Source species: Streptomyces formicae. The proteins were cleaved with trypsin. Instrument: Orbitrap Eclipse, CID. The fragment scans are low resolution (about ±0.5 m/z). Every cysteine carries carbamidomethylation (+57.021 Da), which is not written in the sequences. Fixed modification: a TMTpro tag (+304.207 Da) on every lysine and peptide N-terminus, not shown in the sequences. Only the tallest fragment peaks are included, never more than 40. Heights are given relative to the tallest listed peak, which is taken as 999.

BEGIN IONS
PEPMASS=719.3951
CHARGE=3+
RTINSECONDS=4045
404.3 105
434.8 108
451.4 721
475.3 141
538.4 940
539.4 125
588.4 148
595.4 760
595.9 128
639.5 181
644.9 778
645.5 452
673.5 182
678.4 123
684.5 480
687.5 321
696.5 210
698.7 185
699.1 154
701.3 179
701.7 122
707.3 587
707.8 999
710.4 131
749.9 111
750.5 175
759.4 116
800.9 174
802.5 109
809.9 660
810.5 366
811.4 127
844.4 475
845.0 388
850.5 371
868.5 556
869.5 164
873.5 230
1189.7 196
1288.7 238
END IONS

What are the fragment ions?
451.4 (y1 +K), 538.4 (y2 +S), 639.5 (y3 +T), 696.5 (y4 +G), 868.5 (y6 +GD), 434.8 (y6++), 404.3 (b1 +V), 475.3 (b2 +A), 588.4 (b3 +L), 687.5 (b4 +V), 802.5 (b5 +D), 873.5 (b6 +A), 1189.7 (b9 +SND), 595.4 (b9++), 1288.7 (b10 +V), 644.9 (b10++), 673.5 (b11++ +G), 759.4 (b13++ +DG), 809.9 (b14++ +T), 850.5 (y6-H2O), 750.5 (b13-H2O++), 800.9 (b14-H2O++), 844.4 (b15-H2O++), 539.4 (y2 M+1), 869.5 (y6 M+1)

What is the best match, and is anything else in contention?
VALVDASNDVGDGTSK
ID confidence: 99%

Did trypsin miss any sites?
Zero missed sites.